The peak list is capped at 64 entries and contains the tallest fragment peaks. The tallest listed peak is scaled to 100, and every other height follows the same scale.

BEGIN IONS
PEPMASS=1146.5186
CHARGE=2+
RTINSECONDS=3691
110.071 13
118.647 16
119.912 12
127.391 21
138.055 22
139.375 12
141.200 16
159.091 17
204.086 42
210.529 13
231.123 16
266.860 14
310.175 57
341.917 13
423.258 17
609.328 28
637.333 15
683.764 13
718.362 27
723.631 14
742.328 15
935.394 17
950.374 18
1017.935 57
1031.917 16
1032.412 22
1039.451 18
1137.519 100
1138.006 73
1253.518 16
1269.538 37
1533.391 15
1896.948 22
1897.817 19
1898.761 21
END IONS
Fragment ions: imm. H at 110.071 | imm. W at 159.091 | y2 at 310.175 | y3 at 423.258 | y4 at 609.328 | b5 at 637.333 | b16++ at 935.394 | y17++ at 1017.935 | y8 at 1039.451 | p-H2O++ at 1137.519 | p-NH3++ at 1138.006 | y10 at 1269.538 | y16 at 1897.817
First choice: EKHLEEDAATEGDEEWIYK (prob. 90%)
Formula: C100H146N24O38 | Theoretical neutral mass: 2291.0230 Da | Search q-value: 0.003 | Protein match: phenylalanine--tRNA ligase (AXG93_3340s1210, A0A176VSH9) | Species: Marchantia polymorpha | Order not shown by the fragments: E1-K2, L4-E5, E6-A9, T10-E11, G12-E15, Y18-K19

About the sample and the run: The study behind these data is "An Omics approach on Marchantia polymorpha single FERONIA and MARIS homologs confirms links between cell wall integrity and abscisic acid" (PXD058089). The sample analysed here came from Marchantia polymorpha. Thalli with rhizoids ground, urea/DTT extraction, chloroform-methanol precipitation, trypsin digest; pooled library SCX StageTip fractionation; EASY-nLC 1200 C18 nanoLC, Q Exactive Plus, data-dependent Top15 HCD. The protease here was trypsin. Fragmentation was carried out by HCD, with Q Exactive Plus as the instrument.